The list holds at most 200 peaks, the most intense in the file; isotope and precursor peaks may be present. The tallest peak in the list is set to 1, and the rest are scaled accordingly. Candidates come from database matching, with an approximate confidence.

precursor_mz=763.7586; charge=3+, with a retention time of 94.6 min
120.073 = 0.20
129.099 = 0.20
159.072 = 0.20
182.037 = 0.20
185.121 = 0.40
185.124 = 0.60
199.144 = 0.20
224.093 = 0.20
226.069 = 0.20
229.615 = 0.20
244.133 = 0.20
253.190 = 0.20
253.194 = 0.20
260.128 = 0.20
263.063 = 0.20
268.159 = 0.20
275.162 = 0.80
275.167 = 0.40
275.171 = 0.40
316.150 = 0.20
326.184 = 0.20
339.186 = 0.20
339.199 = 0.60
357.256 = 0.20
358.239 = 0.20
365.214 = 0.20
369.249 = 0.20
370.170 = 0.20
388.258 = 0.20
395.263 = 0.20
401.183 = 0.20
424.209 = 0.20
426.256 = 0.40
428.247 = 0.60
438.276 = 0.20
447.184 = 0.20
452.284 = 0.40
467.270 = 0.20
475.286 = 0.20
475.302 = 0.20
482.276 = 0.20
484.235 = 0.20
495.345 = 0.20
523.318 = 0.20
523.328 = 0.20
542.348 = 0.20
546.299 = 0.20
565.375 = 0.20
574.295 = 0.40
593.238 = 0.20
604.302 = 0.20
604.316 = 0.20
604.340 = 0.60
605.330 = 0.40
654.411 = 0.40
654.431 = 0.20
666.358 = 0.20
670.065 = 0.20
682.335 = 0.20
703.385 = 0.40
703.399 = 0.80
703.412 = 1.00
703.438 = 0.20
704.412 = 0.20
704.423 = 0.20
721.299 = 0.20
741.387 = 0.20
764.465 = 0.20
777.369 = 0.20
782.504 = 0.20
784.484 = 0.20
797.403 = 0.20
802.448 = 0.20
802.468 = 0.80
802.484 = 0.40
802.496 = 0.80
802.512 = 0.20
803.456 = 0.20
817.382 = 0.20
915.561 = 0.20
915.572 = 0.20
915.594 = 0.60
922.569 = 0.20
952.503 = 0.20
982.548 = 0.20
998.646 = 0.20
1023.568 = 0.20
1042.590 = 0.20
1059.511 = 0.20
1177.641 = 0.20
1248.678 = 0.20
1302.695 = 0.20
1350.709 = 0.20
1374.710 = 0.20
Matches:
1) LALATALQSATADM(ox)IVVESLAGK: 0.90
Formula: C99H173N25O34S
Share of listed intensity explained: 21%
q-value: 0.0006
From protein: Large ribosomal subunit protein uL4c (CHLRE_11g479500v5, Q84U22)
Measured neutral mass: 2288.254 Da
Order not fixed by the main ion series: L1-A4, T5-L7, Q8-M14, A21-K23
Peak identities:
275.171	y_3
388.258	y_4
475.286	y_5
604.340	y_6
703.399	y_7
802.468	y_8
915.561	y_9
369.249	b_4
654.411	b_7
1374.710	b_14
666.358	y_13-H2O²⁺
952.503	y_19-NH3²⁺
452.284	b_5-H2O
523.328	b_6-H2O
1023.568	b_11-H2O
316.150	VES internal

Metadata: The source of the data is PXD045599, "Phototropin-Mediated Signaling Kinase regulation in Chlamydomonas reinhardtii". Sample origin: Chlamydomonas reinhardtii. Enzyme: trypsin. These spectra were measured on TripleTOF 5600.